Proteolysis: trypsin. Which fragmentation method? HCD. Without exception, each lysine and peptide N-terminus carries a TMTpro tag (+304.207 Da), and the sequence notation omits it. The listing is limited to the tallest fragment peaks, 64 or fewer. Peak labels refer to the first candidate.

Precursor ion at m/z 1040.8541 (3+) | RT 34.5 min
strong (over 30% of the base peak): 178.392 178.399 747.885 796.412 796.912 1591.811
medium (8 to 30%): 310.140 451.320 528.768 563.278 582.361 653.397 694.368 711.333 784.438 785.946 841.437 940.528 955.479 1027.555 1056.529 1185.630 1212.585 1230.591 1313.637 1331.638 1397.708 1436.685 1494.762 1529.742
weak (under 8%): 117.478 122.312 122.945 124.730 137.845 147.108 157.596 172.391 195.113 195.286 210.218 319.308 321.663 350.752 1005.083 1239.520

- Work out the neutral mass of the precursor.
  From (m/z − 1.00728) × 3 we get 3119.540 Da.

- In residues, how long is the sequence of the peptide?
  Length: 25 residues.

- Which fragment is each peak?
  {"y13(2+) isotope": 796.91, "y13(2+)": 796.41, "y12(2+)": 747.89, "y13": 1591.81, "y12": 1494.76, "y4": 784.44, "b5": 841.44, "y3": 653.40, "b12": 1529.74, "y2": 582.36, "y1": 451.32, "b7": 1056.53, "b6": 955.48, "b10": 1331.64, "y9": 1185.63, "b9": 1230.59, "y11": 1397.71, "b10-H2O": 1313.64, "b4": 694.37, "y7": 1027.56, "y6": 940.53, "b9-H2O": 1212.59, "int(PPD)": 310.14, "int(PP)": 195.11}

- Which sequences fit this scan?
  {"TSNSFNTSSTPTPPPDASSGVMAMK": "very strong"}

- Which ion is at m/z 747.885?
  m/z 747.885 is assigned as y12(2+), that is, the last 12 residues (PPDASSGVMAMK), charge 2+.

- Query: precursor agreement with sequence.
  The error is +0.1 ppm relative to the theoretical m/z of 1040.8540.